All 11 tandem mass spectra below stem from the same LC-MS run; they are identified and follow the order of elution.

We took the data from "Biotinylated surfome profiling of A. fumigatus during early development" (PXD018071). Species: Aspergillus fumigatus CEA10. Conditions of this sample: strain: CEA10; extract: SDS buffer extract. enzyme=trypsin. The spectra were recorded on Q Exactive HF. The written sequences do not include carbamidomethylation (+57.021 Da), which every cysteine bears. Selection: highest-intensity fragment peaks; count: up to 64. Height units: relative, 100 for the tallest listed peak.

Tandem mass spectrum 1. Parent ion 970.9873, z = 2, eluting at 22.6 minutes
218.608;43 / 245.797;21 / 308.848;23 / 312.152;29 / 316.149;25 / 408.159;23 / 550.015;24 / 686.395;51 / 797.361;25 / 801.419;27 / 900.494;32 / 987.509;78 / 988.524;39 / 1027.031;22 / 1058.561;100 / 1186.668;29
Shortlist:
#1 (-17.03)-QVTVDDNKASVDNTARPK | very likely
Modifications: cyclisation to pyroglutamate on the N-terminus; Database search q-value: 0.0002; From protein: Pyruvate carboxylase (KXV57_001557, A0A8H4IDC9); Protein's organism: Aspergillus fumigatus; Order not shown by the fragments: Q1-T3, V4-N7, N13-K18
Fragment matches: 686.395 y6, 801.419 y7, 900.494 y8, 987.509 y9, 1058.561 y10, 1186.668 y11, 312.152 b3, 316.149 int. TVD

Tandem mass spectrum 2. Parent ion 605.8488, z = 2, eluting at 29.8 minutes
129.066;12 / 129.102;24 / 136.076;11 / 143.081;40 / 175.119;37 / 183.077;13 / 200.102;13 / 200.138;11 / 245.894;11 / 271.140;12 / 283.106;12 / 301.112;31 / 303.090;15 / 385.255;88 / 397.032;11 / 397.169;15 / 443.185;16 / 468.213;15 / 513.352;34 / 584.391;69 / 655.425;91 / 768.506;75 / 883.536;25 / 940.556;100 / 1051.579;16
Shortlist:
#1 AAQGDLAAKPIR | near certain
Modifications: none; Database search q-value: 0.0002; From protein: Hyaluronan/mRNA-binding protein domain-containing protein (KXV57_006354, A0A229WMU7); Protein's organism: Aspergillus fumigatus; Order not shown by the fragments: P10-I11
Fragment matches: 175.119 y1, 385.255 y3, 513.352 y4, 584.391 y5, 655.425 y6, 768.506 y7, 883.536 y8, 940.556 y9, 143.081 b2, 271.140 b3, 443.185 b5, 1051.579 y10-NH3, 200.102 int. AQ, 200.138 int. AK, 301.112 int. QGD

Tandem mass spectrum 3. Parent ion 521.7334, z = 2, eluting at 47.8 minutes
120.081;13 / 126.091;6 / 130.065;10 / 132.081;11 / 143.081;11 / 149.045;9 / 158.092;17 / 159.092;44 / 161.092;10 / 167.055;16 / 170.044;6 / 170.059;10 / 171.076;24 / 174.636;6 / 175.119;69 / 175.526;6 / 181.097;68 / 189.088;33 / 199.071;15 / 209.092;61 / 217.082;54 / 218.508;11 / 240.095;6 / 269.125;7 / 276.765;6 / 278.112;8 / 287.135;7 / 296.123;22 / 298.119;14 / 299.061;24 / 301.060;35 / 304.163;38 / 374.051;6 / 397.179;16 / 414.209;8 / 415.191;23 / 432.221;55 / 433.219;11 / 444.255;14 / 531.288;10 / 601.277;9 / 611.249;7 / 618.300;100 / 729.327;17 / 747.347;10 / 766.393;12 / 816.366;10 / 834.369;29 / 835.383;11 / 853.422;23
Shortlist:
#1 (-17.03)-QPSEWQER | near certain
Modifications: cyclisation to pyroglutamate on the N-terminus; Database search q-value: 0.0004; From protein: Cytochrome c oxidase subunit 1 (AFUD_m0420, H9CJT0); Protein's organism: Aspergillus fumigatus; Order not shown by the fragments: Q1-P2
Fragment matches: 175.119 y1, 304.163 y2, 432.221 y3, 618.300 y4, 747.347 y5, 834.369 y6, 209.092 b2, 296.123 b3, 611.249 b5, 158.092 y1-NH3, 287.135 y2-NH3, 414.209 y3-H2O, 415.191 y3-NH3, 601.277 y4-NH3, 729.327 y5-H2O, 816.366 y6-H2O, 278.112 b3-H2O, 181.097 a2, 189.088 int. SE-CO, 199.071 int. SE-H2O, 217.082 int. SE, 159.092 imm(W)

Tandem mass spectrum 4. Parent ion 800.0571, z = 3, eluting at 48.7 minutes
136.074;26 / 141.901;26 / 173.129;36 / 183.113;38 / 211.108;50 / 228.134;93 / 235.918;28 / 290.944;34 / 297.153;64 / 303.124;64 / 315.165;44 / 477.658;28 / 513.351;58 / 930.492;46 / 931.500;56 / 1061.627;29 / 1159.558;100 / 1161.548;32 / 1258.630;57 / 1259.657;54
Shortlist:
#1 LNSISDM(+15.99)SYLVNDSSNEPLRK | very likely
Modifications: oxidation on M7; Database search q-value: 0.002; From protein: Acetyl-CoA carboxylase (CUT6, A0A9P8NP38); Protein's organism: Aspergillus fumigatus; Order not shown by the fragments: L1-N2, I4-L10, N12-D13, S14-E17, P18-K21
Fragment matches: 513.351 y4, 930.492 y8, 1159.558 y10, 1258.630 y11, 228.134 b2, 315.165 b3, 211.108 b2-NH3, 297.153 b3-H2O, 136.074 imm(Y)

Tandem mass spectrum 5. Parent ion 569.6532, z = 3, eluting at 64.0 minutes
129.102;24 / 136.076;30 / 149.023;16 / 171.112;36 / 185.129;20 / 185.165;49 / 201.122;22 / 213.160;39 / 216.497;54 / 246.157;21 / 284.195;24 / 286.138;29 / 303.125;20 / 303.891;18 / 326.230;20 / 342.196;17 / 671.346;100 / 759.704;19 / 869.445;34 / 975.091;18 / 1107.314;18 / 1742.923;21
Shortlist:
#1 VLAVDLLNPTPQAEAR | very likely
Modifications: none; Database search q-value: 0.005; From protein: 40S ribosomal protein S27 (KXV57_009208, A0A9P8NF08); Protein's organism: Aspergillus fumigatus; Order not shown by the fragments: V1-L2, V4-N8, P9-T10, P11-E14, A15-R16
Fragment matches: 246.157 y2, 671.346 y6, 869.445 y8, 213.160 b2, 284.195 b3, 185.165 a2, 171.112 int. AV, 185.129 int. LA, 286.138 int. AVD

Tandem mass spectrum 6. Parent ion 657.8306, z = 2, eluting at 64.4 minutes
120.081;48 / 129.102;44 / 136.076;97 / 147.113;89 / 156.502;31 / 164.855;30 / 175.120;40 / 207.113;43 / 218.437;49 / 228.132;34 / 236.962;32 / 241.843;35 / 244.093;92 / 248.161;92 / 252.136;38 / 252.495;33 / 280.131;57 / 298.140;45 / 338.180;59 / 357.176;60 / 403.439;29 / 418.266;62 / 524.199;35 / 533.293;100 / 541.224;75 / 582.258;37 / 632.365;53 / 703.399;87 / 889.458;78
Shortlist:
#1 (-17.03)-QSVQDAAVDAVTK | near certain
Modifications: cyclisation to pyroglutamate on the N-terminus; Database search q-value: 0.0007; Order not shown by the fragments: Q1-V3, A10-V11
Fragment matches: 147.113 y1, 248.161 y2, 418.266 y4, 533.293 y5, 632.365 y6, 703.399 y7, 889.458 y9, 298.140 b3, 541.224 b5, 129.102 y1-H2O, 280.131 b3-H2O, 524.199 b5-NH3, 228.132 int. VQ, 244.093 int. QD, 357.176 int. DAAV

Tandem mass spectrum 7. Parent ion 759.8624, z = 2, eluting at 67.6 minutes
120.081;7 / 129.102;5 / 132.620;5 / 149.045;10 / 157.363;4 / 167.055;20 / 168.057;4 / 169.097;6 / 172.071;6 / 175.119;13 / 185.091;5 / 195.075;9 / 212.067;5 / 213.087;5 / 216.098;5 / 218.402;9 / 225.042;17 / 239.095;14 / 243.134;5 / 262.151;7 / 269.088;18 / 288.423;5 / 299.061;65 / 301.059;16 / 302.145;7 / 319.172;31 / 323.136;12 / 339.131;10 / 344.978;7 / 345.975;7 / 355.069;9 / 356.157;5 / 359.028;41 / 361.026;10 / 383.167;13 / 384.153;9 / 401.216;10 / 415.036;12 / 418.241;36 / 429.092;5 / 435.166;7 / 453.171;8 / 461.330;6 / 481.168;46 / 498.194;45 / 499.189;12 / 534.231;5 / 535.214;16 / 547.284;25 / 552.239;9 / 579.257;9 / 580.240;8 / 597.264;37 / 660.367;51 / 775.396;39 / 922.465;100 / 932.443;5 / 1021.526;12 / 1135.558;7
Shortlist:
#1 (-17.03)-QTGNNVFDIEVGSR | near certain
Modifications: cyclisation to pyroglutamate on the N-terminus; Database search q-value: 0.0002; From protein: 3-methylcrotonyl-CoA carboxylase subunit alpha (MccA) (KXV57_004123, A0A9P8NIW8); Protein's organism: Aspergillus fumigatus; Order not shown by the fragments: Q1-T2, G3-N4
Fragment matches: 175.119 y1, 262.151 y2, 319.172 y3, 418.241 y4, 547.284 y5, 660.367 y6, 775.396 y7, 922.465 y8, 1021.526 y9, 213.087 b2, 384.153 b4, 498.194 b5, 597.264 b6, 302.145 y3-NH3, 401.216 y4-NH3, 195.075 b2-H2O, 481.168 b5-NH3, 579.257 b6-H2O, 580.240 b6-NH3, 185.091 a2, 356.157 a4, 172.071 int. GN, 243.134 int. IE, 120.081 imm(F)

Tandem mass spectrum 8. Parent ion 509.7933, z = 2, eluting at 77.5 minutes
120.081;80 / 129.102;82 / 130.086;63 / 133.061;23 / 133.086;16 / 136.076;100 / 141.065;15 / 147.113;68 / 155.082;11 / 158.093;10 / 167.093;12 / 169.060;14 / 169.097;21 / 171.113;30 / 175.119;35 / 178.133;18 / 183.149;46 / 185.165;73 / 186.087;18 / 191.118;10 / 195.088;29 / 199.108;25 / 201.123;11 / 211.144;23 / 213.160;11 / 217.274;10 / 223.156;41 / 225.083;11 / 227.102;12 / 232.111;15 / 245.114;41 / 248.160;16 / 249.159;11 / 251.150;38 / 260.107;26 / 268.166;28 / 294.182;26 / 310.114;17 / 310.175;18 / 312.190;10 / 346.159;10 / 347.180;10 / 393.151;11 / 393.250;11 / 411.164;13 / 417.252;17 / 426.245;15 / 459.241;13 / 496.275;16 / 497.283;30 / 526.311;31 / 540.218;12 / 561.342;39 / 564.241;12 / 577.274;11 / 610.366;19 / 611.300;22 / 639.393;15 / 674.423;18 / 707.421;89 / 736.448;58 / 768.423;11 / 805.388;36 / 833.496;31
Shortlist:
#1 ANPPIHLTR | very likely
Modifications: none; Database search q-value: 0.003; From protein: VWFA domain-containing protein (KXV57_000534, A0A9P8NAB9); Protein's organism: Aspergillus fumigatus; Order not shown by the fragments: A1-N2, H6-T8
Fragment matches: 175.119 y1, 526.311 y4, 639.393 y5, 736.448 y6, 833.496 y7, 417.252 y7^2, 186.087 b2, 169.060 b2-NH3, 158.093 a2

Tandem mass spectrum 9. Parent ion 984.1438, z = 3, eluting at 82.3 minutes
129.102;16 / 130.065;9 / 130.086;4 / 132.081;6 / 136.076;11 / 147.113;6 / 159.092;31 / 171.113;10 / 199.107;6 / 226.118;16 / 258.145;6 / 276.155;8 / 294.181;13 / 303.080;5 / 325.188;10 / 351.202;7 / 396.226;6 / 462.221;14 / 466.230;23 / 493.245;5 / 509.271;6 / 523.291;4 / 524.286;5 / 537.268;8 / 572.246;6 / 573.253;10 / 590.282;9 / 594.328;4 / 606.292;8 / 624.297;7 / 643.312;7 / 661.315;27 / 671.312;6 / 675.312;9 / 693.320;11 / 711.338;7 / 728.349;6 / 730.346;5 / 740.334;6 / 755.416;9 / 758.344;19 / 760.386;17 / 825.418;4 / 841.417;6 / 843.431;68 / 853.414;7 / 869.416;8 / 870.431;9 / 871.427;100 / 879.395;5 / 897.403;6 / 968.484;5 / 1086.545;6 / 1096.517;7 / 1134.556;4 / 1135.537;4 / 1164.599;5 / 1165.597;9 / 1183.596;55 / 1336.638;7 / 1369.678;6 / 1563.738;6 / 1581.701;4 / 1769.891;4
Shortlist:
#1 GRDENVSIPPVGDASSWPTPQVAQGEEK | near certain
Modifications: none; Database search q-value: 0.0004; From protein: Uncharacterized protein (KXV57_008776, A0A8H4HK76); Protein's organism: Aspergillus fumigatus; Order not shown by the fragments: G1-N5, P10-V11, G12-S16, T19-Q21, G25-E26
Fragment matches: 147.113 y1, 276.155 y2, 462.221 y4, 590.282 y5, 661.315 y6, 760.386 y7, 1086.545 y10, 1183.596 y11, 1369.678 y12, 572.246 b5, 671.312 b6, 758.344 b7, 871.427 b8, 968.484 b9, 1164.599 b11, 129.102 y1-H2O, 130.086 y1-NH3, 258.145 y2-H2O, 573.253 y5-NH3, 643.312 y6-H2O, 870.431 y8-H2O, 1165.597 y11-H2O, 740.334 b7-H2O, 853.414 b8-H2O, 1563.738 b16-H2O, 730.346 a7, 843.431 a8, 171.113 int. VA, 199.107 int. PT, 226.118 int. PQ, 294.181 int. PPV, 325.188 int. PQV, 351.202 int. PPVG, 396.226 int. PQVA, 466.230 int. PPVGD, 523.291 int. PTPQV, 524.286 int. PQVAQ, 537.268 int. PPVGDA, 594.328 int. PTPQVA, 159.092 imm(W)

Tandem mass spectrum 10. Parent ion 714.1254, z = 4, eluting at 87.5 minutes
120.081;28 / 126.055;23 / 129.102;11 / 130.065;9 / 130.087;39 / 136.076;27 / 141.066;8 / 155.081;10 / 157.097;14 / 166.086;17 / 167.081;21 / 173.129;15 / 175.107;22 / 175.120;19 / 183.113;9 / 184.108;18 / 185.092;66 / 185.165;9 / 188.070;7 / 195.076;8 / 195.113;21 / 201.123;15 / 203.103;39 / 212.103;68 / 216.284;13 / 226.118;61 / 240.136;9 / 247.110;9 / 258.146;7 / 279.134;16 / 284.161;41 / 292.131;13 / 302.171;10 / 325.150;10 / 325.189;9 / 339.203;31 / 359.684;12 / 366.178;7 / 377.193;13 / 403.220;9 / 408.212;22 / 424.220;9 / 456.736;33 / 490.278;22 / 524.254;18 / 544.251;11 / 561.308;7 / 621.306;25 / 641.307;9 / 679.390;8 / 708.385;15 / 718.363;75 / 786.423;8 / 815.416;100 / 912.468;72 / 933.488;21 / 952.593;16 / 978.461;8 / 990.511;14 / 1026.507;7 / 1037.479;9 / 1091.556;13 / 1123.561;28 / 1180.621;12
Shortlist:
#1 TTVTGPGAFAPAHALPQLPNPPPPPHDR | very likely
Modifications: none; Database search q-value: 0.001; From protein: Transcriptional corepressor Cyc8 (KXV57_005783, A0A229X907); Protein's organism: Aspergillus fumigatus; Order not shown by the fragments: G5-L18, P25-D27
Fragment matches: 175.120 y1, 524.254 y4, 621.306 y5, 718.363 y6, 359.684 y6^2, 815.416 y7, 408.212 y7^2, 912.468 y8, 456.736 y8^2, 1026.507 y9, 1123.561 y10, 203.103 b2, 302.171 b3, 403.220 b4, 185.092 b2-H2O, 284.161 b3-H2O, 175.107 a2, 155.081 int. GP, 173.129 int. TV-CO, 183.113 int. TV-H2O, 184.108 int. PN-CO, 195.113 int. PP, 201.123 int. TV, 212.103 int. PN, 226.118 int. PQ, 240.136 int. APA, 258.146 int. VTG, 325.189 int. LPN, 339.203 int. LPQ, 377.193 int. APAH, 490.278 int. PAHAL, 544.251 int. PPPHD, 641.307 int. PPPPHD, 120.081 imm(F)

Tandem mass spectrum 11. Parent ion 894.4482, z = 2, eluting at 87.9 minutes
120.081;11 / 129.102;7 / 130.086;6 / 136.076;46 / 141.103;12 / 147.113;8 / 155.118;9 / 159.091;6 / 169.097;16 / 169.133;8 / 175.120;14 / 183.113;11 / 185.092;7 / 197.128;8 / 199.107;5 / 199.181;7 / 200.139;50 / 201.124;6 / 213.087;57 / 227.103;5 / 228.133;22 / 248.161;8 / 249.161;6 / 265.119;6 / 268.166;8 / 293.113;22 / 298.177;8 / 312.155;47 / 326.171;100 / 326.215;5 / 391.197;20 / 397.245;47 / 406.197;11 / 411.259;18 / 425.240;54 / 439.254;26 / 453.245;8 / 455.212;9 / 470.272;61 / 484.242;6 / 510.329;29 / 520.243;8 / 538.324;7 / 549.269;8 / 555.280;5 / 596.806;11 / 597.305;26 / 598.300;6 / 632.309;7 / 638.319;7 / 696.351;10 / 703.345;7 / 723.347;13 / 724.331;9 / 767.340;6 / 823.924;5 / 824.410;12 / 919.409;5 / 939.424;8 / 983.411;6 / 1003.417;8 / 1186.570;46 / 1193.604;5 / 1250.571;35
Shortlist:
#1 VPDLIPAVSEAM(+15.99)WDTK | near certain
Modifications: oxidation on M12; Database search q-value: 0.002; From protein: Translation elongation factor EF-3 (CEF3, A0A9P8SP00); Protein's organism: Aspergillus fumigatus; Order not shown by the fragments: V1-P2, P6-V8, S9-E10, A11-M12, W13-D14
Fragment matches: 147.113 y1, 248.161 y2, 549.269 y4, 767.340 y6, 983.411 y8, 1250.571 y11, 197.128 b2, 312.155 b3, 425.240 b4, 538.324 b5, 129.102 y1-H2O, 130.086 y1-NH3, 632.309 y5-CH4SO, 703.345 y6-CH4SO, 1186.570 y11-CH4SO, 169.133 a2, 397.245 a4, 510.329 a5, 159.091 imm(W)